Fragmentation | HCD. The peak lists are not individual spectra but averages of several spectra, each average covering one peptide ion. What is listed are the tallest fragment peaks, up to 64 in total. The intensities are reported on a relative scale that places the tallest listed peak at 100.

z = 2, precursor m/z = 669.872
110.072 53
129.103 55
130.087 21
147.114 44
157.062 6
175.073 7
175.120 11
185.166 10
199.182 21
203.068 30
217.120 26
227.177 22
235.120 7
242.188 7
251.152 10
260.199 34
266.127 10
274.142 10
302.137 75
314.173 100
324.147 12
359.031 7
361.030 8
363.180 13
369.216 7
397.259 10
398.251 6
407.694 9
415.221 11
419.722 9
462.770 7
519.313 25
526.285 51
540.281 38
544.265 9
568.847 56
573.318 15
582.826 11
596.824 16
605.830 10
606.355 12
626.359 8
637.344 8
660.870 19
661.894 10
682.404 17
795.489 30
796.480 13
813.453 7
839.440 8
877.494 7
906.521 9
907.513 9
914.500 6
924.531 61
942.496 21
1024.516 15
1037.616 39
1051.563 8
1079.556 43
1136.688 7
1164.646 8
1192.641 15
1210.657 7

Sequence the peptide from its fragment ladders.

The precursor m/z of 669.872 at charge 2+ translates to a neutral mass of 1337.729 Da.

y series read C-terminus first; origin at water plus a proton (19.018):
y1 147.114: +128.096 = K
y2 260.199: +113.085 = L/I
y3 397.259: +137.060 = H
y5 682.404: +285.145 = a gap that may be E + R, or V + W (this step gives no order)
y6 795.489: +113.085 = L/I
y7 924.531: +129.042 = E
y8 1037.616: +113.085 = L/I
y9 1136.688: +99.072 = V
Remainder from the last y ion to MH+: 202.05 = a gap that may be D + S (this step gives no order)

b series (read from the N-terminus; start 1.007, a proton):
b2 203.068: +202.061 = a gap that may be A + M, or C + V, or D + S (this step gives no order)
b3 302.137: +99.069 = V
b4 415.221: +113.084 = L/I
b5 544.265: +129.044 = E
b7 813.453: +269.188 = a gap that may be L/I + R (this step gives no order)
b8 942.496: +129.043 = E
b9 1079.556: +137.060 = H
b10 1192.641: +113.085 = L/I
MH+ - H2O - last b ion: 128.09 = K

Joining the ladders at b 813.453 and y 682.404: 156.11 = R

Sequence with mass gaps: <202.061>VLELREHLK. Mass does not tell L from I, so L stands for either.

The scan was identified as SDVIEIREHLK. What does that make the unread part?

SD weighs 202.059, for the gap of 202.061.
Peptide mass: 1337.730 Da (calculated).

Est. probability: 0.99
Peak assignments:
y1 +K 147.114
y2 +L 260.199
y3 +H 397.259
y5 +RE 682.404
y6 +I 795.489
y6²⁺ 398.251
y7 +E 924.531
y7²⁺ 462.770
y8 +I 1037.616
y8²⁺ 519.313
y9 +V 1136.688
y9²⁺ 568.847
y10²⁺ +D 626.359
b2 +SD 203.068
b3 +V 302.137
b4 +I 415.221
b5 +E 544.265
b7 +IR 813.453
b8 +E 942.496
b9 +H 1079.556
b9²⁺ 540.281
b10 +L 1192.641
b10²⁺ 596.824
y1-H2O 129.103
y1-NH3 130.087
y2-H2O 242.188
y7-H2O 906.521
y7-NH3 907.513
a2 175.073
a3 274.142
a8 914.500
a9 1051.563
a10 1164.646
precursor-H2O²⁺ 660.870
internal HL 251.152
imm H 110.072
y6 M+1 796.480